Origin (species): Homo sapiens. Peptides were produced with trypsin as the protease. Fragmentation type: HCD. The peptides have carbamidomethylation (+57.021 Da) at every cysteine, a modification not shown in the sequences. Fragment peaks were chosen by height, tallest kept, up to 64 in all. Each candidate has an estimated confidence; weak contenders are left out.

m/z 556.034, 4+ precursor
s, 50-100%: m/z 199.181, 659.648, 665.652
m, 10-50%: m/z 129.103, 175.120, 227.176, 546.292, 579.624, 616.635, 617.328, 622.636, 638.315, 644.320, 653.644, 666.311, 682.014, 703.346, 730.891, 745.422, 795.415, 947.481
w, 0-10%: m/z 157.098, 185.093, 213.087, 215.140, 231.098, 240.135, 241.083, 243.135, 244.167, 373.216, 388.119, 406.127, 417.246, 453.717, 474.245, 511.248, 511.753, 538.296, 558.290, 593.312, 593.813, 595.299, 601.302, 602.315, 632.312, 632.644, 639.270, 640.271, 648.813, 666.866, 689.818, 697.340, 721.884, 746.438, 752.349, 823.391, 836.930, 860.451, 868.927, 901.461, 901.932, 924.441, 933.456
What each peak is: y1 175.12; y3 417.25; y4 546.29; y5 617.33; y6 745.42; y6(2+) 373.22; y7 860.45; y8 947.48; y8(2+) 474.25; y9(2+) 538.30; y12(2+) 730.89; y13(2+) 795.42; y14(2+) 868.93; y14(3+) 579.62; y15(2+) 933.46; y15(3+) 622.64; y16(3+) 665.65; y17(3+) 703.35; b2 227.18; y10-18(2+) 593.31; y10-17(2+) 593.81; y12-18(2+) 721.88; y14-64(2+) 836.93; y15-18(2+) 924.44; b6-64 697.34; a2 199.18; internal IE-28 215.14; internal IE 243.14; internal EEM[+15.9949]-18 388.12; internal EEM[+15.9949] 406.13
Likeliest peptide: LIEEM[+15.9949]EEKQKSDKAELER
Confidence: near certain
Mods: oxidation on M5 | Formula: C92H157N25O36S | Theoretical neutral mass: 2220.0944 Da | Share of listed intensity explained: 57% | Observed mass: 2220.107 Da